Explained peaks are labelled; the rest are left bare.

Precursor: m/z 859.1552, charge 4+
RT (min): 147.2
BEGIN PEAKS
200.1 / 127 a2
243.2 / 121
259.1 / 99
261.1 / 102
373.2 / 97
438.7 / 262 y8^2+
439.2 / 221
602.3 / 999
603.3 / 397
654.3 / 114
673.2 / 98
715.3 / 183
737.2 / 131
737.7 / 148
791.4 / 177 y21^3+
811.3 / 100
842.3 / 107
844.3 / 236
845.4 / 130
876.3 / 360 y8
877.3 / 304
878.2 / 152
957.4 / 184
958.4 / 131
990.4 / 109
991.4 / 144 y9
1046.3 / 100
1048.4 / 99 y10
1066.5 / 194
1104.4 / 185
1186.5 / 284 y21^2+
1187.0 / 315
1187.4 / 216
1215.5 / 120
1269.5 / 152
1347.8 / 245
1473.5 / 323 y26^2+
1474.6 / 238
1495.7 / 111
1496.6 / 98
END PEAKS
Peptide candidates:
  NLM(ox)NTDC(cam)VVPDWLHDIILGYGDPSSAHYSK (confidence 0.60)

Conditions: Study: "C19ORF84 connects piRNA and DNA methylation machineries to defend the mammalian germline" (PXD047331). The sample analysed here came from Mus musculus. Proteolysis was carried out with trypsin. Acquisition: HCD on Orbitrap Fusion Lumos. Fragment masses are of low resolution, good to about 0.5 m/z.